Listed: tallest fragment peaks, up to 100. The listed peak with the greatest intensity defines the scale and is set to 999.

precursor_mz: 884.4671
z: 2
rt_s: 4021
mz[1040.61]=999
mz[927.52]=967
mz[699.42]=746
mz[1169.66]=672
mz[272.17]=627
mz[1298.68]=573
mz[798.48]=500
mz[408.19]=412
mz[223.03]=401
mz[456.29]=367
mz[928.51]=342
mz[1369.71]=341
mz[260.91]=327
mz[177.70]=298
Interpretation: LGNNAEELEVSGVAIPR
Confidence in the match: high, 99%
Calculated mass: 1766.9163 Da; Mass error: +1.9 ppm; Cleavages seen: 9 of 16; Protein's organism: Streptococcus pneumoniae; Stretches of unproven order: L1-N4, S11-V13, A14-I15, P16-R17
Labelled peaks: 272.17 is y2, 456.29 is y4, 699.42 is y7, 798.48 is y8, 927.52 is y9, 1040.61 is y10, 1169.66 is y11, 1298.68 is y12, 1369.71 is y13

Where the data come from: The study covers Streptococcus pneumoniae TIGR4 and Streptococcus pneumoniae D39. The sample: strain: D39; genotype: wild type; material: cell lysate; extract: size-exclusion fractions 4-5, >10 kDa, SDS-PAGE band. Enzyme used for proteolysis: trypsin. Spectra from Q Exactive HF, fragmentation method HCD.